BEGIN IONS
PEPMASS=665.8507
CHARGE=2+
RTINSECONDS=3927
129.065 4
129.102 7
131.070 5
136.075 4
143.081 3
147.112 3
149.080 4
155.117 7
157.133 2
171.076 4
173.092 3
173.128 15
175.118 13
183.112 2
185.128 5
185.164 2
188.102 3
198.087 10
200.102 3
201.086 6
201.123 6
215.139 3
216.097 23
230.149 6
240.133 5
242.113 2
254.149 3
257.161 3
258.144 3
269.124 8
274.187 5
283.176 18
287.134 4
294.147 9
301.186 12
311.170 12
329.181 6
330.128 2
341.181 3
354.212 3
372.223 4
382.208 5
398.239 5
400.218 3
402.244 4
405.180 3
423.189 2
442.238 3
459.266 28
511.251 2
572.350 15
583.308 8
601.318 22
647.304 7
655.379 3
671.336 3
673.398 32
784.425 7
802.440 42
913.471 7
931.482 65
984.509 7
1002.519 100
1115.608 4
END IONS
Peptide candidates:
  AGSIAEETIGQVR, 99%
PTMs: none; Elemental formula: C55H95N17O21; Share of listed intensity explained: 77%; Bond coverage: 11 of 12; Residues whose order the peaks leave open: A1-G2
Peak assignments: y9 (1002.519); y8 (931.482); y7 (802.440); y6 (673.398); y4 (459.266); b3 (216.097); y5 (572.350); SI-CO internal (173.128); y1 (175.118); b4-H2O (311.170); a4 (301.186); b3-H2O (198.087); y9-H2O (984.509); y7-H2O (784.425); y8-H2O (913.471); AE internal (201.086); b4 (329.181); SI internal (201.123); b5-H2O (382.208); y2 (274.187); IGQV internal (398.239); GSI-H2O internal (240.133); IA internal (185.128); y10 (1115.608); b2 (129.065); y3 (402.244); a5 (372.223); y4-NH3 (442.238); b5 (400.218); AE-CO internal (173.092); y2-NH3 (257.161); GSI internal (258.144); TI internal (215.139); a3 (188.102); AEE internal (330.128); IA-CO internal (157.133); SI-H2O internal (183.112); b6-H2O (511.251)

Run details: The sample analysed here came from Marchantia polymorpha. Digestion enzyme: trypsin. Mass spectrometer: Orbitrap Exploris 480. Fragmentation method: HCD.